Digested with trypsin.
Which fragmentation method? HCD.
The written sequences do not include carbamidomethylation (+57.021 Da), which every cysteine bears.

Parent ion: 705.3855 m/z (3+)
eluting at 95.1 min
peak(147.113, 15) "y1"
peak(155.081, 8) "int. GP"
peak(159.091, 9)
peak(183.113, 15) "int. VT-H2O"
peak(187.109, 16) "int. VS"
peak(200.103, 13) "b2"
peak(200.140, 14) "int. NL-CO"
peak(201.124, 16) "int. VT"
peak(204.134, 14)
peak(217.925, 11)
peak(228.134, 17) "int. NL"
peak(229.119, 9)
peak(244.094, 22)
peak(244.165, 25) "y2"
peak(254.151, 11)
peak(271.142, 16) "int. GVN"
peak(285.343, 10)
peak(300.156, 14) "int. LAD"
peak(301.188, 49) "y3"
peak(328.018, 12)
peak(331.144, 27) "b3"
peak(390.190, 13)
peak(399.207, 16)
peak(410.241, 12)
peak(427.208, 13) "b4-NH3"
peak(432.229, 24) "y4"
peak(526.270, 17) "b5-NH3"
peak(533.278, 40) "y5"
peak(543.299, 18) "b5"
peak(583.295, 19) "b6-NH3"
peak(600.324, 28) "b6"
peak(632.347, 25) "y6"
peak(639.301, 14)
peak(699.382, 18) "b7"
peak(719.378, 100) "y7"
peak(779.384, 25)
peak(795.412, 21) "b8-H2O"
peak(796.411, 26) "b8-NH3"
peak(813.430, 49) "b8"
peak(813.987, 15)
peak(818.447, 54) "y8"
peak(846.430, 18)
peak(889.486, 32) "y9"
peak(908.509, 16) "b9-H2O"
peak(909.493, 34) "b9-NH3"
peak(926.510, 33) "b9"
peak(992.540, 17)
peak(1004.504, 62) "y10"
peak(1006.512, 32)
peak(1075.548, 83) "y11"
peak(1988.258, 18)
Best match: QAMLVGVNLLADAVSVTMGPK [secure, 99%]
Modifications: none
Molecular formula: C92H160N24O28S2
Monoisotopic mass: 2113.1275 Da
Precursor error: +3.4 ppm
Matched intensity: 78%
Cleavages seen: 18 of 20
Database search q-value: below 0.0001
Precursor neutral mass: 2113.135 Da
Stretches of unproven order: Q1-A2, L4-V5